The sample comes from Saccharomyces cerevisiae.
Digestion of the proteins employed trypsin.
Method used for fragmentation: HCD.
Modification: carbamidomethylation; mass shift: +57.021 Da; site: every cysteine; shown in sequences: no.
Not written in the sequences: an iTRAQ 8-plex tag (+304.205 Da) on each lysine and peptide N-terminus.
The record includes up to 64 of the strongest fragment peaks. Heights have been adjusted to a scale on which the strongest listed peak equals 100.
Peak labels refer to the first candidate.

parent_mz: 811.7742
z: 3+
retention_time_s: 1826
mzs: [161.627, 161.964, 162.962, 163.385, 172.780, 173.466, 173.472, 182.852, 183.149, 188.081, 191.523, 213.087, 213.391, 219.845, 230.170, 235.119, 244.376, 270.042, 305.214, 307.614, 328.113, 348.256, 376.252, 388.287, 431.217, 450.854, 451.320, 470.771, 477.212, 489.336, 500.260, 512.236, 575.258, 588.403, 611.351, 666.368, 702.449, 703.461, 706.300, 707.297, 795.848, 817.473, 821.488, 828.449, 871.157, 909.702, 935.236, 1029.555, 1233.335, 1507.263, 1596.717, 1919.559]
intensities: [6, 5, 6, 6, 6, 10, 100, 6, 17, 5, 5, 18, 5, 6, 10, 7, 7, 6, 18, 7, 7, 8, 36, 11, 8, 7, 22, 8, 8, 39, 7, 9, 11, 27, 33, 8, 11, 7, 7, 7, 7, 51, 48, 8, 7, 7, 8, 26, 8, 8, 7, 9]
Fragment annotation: 451.320 -> y1 +K, 611.351 -> y2 +C, 821.488 -> y4 +PL, 376.252 -> b1 +A, 489.336 -> b2 +I, 588.403 -> b3 +V, 702.449 -> b4 +N, 817.473 -> b5 +D, 1029.555 -> b7 +PD, 348.256 -> a1, 213.087 -> internal DP, 235.119 -> internal HP, 328.113 -> internal DPD, 512.236 -> internal PDLGE, 305.214 -> whole tag, 703.461 -> b4 isotope
Candidate: AIVNDPDLGEFHPLCK
Estimated probability: 99%
Modifications: only the fixed ones
Calculated mass: 2432.2983 Da
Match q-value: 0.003
Protein: NuA3 HAT complex component PDP3 (PDP3, Q06188)
Protein positions: 265-280
Measured neutral mass: 2432.301 Da
Stretches of unproven order: P6-D7, L8-H12, P13-L14